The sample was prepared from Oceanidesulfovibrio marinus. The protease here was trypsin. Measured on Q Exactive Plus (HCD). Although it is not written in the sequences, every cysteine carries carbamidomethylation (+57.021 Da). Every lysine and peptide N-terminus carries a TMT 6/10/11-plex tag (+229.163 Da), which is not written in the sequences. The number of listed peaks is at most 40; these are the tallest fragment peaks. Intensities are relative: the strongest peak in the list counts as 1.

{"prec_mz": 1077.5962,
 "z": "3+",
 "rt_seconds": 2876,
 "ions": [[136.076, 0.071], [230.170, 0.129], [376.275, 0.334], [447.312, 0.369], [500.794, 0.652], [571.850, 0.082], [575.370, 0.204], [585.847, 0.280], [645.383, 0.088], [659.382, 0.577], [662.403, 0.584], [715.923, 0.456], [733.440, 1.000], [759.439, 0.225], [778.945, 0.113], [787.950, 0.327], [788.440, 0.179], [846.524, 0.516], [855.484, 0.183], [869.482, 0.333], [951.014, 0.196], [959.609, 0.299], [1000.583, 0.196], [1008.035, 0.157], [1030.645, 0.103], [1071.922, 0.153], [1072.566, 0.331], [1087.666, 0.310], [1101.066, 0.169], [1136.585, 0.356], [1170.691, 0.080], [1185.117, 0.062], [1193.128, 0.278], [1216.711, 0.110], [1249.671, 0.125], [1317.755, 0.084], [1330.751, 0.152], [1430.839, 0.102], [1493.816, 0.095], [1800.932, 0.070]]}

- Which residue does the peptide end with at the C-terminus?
  Lysine (K)

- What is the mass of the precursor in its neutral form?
  By the relation M = (m/z − 1.00728) × 3, M is 3229.767 Da.

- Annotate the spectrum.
  376.275 is y1, 447.312 is y2, 575.370 is y3, 662.403 is y4, 733.440 is y5, 846.524 is y6, 959.609 is y7, 1030.645 is y8, 1087.666 is y9, 1216.711 is y10, 1330.751 is y11, 1493.816 is y12, 1800.932 is y15, 1000.583 is b5, 500.794 is b5^2+, 1170.691 is b7, 585.847 is b7^2+, 1317.755 is b8, 659.382 is b8^2+, 1430.839 is b9, 715.923 is b9^2+, 759.439 is b10^2+, 787.950 is b11^2+, 869.482 is b12^2+, 951.014 is b13^2+, 1008.035 is b14^2+, 1072.566 is b15^2+, 1101.066 is b16^2+, 1136.585 is b17^2+, 1193.128 is b18^2+, 1249.671 is b19^2+, 645.383 is y4-NH3, 778.945 is b11-H2O^2+, 1071.922 is p-NH3^3+, 136.076 is imm(Y), 230.170 is whole tag

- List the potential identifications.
  SKNPDGLFISGYYNEGALIASQAK
ID confidence: 0.98

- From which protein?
  Branched-chain amino acid ABC transporter substrate-binding protein (E8L03_05720, A0ABX6NFS6), residues 221 to 244; number of other genes with the same peptide: 1.

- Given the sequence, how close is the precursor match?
  The mass error is +2.4 ppm, as the calculated m/z is 1077.5937.

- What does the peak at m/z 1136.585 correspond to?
  m/z 1136.585 is due to b17^2+, that is, the first 17 residues (SKNPDGLFISGYYNEGA), charge 2+.

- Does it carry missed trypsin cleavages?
  The sequence shows 1: after K2.